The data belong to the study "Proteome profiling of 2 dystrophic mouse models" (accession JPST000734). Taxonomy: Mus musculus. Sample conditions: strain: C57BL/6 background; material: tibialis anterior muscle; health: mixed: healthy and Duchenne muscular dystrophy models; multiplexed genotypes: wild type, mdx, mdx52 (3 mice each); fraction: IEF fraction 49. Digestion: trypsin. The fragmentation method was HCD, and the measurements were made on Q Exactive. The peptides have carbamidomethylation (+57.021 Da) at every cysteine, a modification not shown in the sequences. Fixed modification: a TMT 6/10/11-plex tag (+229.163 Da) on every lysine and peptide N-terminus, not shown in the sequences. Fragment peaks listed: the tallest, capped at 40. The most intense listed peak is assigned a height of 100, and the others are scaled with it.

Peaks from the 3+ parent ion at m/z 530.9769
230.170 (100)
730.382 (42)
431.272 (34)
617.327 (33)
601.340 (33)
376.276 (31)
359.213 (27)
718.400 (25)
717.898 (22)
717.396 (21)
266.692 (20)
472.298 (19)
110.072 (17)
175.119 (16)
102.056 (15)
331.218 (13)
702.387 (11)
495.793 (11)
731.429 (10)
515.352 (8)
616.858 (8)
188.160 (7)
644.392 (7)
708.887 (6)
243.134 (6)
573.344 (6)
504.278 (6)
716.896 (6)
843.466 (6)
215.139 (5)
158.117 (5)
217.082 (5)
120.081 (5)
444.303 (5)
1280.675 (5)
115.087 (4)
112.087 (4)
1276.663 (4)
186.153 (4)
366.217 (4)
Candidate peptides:
  EIEELKSER - near certain
Mods: only the fixed ones | Calculated monoisotopic mass: 1589.9030 Da | Bond coverage: 6 of 8 | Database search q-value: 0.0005 | Protein: Male-specific lethal 1 homolog (Msl1, Q6PDM1) | Measured neutral mass: 1589.909 Da | Order not shown by the fragments: K6-E8
Ions assigned: 230.170 = cleaved tag, 730.382 = b(4), 431.272 = y(5)(2+), 601.340 = b(3), 359.213 = b(1), 472.298 = b(2), 175.119 = y(1), 102.056 = imm(E), 331.218 = a(1), 702.387 = a(4), 495.793 = y(6)(2+), 731.429 = y(4)-NH3, 616.858 = y(8)(2+), 573.344 = a(3), 843.466 = b(5), 444.303 = a(2), 112.087 = imm(R-NH3), 366.217 = y(4)-NH3(2+)